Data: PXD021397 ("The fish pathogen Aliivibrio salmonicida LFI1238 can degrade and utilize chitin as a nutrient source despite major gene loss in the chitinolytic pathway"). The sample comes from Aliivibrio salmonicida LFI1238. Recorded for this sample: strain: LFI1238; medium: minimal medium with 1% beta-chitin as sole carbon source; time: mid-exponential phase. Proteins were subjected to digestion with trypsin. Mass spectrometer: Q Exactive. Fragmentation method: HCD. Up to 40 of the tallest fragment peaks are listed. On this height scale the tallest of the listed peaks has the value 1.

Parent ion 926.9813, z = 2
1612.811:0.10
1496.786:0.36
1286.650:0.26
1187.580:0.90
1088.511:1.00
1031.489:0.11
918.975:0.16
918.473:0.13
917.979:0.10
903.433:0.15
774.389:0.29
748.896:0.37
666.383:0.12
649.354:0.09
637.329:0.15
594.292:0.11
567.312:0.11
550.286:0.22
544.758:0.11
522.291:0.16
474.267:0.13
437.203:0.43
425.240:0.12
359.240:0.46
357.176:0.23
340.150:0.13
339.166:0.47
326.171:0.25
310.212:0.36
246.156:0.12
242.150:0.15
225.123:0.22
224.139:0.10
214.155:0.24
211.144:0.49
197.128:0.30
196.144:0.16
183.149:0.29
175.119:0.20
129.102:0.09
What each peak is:
- y1 +R, 175.119
- y2 +A, 246.156
- y3 +I, 359.240
- y4 +D, 474.267
- y5 +Y, 637.329
- y6 +H, 774.389
- y7 +E, 903.433
- y8 +Q, 1031.489
- y9 +G, 1088.511
- y9++, 544.758
- y10 +V, 1187.580
- y10++, 594.292
- y11 +V, 1286.650
- y13 +PL, 1496.786
- y13++, 748.896
- b2 +QL, 242.150
- b3 +D, 357.176
- b5 +PL, 567.312
- b6 +V, 666.383
- b2-H2O, 224.139
- b2-NH3, 225.123
- b3-H2O, 339.166
- b3-NH3, 340.150
- b4-NH3, 437.203
- b5-NH3, 550.286
- b6-NH3, 649.354
- a2, 214.155
- p-H2O++, 917.979
- p-NH3++, 918.473
- int(PL-CO), 183.149
- int(PL), 211.144
- int(PLV), 310.212
- int(LDP), 326.171
- int(DPLV), 425.240
- p-NH3++ M+1, 918.975
Likeliest peptide: QLDPLVVGQEHYDIAR [0.99]
Calculated monoisotopic mass: 1851.9479 Da; Matched intensity: 92%; Species: Aliivibrio salmonicida; Neutral mass: 1851.948 Da; Stretches of unproven order: Q1-L2, P4-L5